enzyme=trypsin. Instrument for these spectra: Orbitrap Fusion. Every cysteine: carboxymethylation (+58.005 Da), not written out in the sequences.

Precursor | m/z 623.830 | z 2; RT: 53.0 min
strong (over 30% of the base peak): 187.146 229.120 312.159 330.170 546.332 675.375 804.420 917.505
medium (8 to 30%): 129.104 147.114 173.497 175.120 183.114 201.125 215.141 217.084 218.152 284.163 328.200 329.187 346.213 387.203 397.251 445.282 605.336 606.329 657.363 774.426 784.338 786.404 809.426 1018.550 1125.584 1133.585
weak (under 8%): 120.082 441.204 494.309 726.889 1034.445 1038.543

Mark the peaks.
{"147.114": "y1 +K", "218.152": "y2 +A", "346.213": "y3 +Q", "445.282": "y4 +V", "546.332": "y5 +T", "675.375": "y6 +E", "804.420": "y7 +E", "917.505": "y8 +L", "1018.550": "y9 +T", "1133.585": "y10 +D", "229.120": "b2 +LD", "330.170": "b3 +T", "129.104": "y1-H2O", "328.200": "y3-H2O", "329.187": "y3-NH3", "657.363": "y6-H2O", "786.404": "y7-H2O", "312.159": "b3-H2O", "201.125": "a2", "187.146": "internal TL-CO", "215.141": "internal TL", "217.084": "internal DT"}

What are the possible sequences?
LDTLEETVQAK - secure, 99%

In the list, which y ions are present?
y1, y2, y3, y4, y5, y6, y7, y8, y9 and y10.

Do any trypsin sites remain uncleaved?
Zero.

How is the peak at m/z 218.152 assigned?
The annotation at m/z 218.152 is y2, which stands for the last 2 residues (AK), charge 1+.